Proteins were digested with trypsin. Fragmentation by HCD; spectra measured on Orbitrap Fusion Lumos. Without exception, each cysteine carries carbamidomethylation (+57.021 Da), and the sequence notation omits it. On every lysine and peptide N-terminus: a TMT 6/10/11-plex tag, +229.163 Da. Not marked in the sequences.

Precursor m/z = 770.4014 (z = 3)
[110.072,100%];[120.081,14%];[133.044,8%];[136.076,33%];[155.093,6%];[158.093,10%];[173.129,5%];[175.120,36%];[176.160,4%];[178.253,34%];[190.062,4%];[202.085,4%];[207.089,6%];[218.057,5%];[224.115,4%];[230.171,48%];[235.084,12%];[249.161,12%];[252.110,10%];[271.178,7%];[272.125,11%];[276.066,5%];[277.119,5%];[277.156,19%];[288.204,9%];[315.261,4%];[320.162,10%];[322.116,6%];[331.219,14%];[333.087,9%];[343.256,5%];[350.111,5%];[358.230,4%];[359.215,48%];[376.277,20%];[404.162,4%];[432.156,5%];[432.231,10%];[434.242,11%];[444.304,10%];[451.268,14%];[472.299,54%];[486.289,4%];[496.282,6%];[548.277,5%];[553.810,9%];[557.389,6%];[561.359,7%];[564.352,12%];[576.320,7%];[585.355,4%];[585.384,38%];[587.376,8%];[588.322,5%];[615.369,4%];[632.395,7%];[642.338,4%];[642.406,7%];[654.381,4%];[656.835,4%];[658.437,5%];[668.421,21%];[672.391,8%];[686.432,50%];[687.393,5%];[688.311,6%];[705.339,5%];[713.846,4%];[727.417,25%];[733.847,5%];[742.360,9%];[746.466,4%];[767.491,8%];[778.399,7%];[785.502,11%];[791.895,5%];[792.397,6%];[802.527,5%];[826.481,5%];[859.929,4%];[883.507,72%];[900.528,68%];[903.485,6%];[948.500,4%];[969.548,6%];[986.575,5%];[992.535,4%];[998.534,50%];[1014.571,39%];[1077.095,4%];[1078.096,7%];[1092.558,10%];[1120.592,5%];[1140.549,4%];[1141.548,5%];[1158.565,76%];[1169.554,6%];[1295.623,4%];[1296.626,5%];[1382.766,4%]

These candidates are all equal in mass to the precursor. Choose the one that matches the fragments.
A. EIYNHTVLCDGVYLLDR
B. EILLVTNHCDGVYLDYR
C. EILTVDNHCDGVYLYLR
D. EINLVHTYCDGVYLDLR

C, EILTVDNHCDGVYLYLR.

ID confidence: very strong
Annotated peaks: y(1) (175.12), y(2) (288.20), y(3) (451.27), y(4) (564.35), y(5) (727.42), y(6) (826.48), y(7) (883.51), y(8) (998.53), y(9) (1158.57), y(10) (1295.62), y(11) 2+ (705.34), b(1) (359.22), b(2) (472.30), b(3) (585.38), b(4) (686.43), b(5) (785.50), b(6) (900.53), b(7) (1014.57), b(8) 2+ (576.32), b(10) 2+ (713.85), b(11) 2+ (742.36), b(12) 2+ (791.90), y(1)-NH3 (158.09), y(2)-NH3 (271.18), y(3)-NH3 (434.24), y(9)-H2O (1140.55), y(9)-NH3 (1141.55), b(4)-H2O (668.42), b(5)-H2O (767.49), b(11)-NH3 2+ (733.85), a(1) (331.22), a(2) (444.30), a(3) (557.39), a(4) (658.44), a(7) (986.58), internal NH-CO (224.12), internal YL-CO (249.16), internal NH (252.11), internal DGV (272.13), internal CD (276.07), internal YL (277.16), internal GVY (320.16), internal CDG (333.09), internal CDGV (432.16), imm. H (110.07), imm. C(cam) (133.04), imm. Y (136.08), cleaved tag (230.17), b(12) 2+ 13C (792.40), y(10) 13C (1296.63)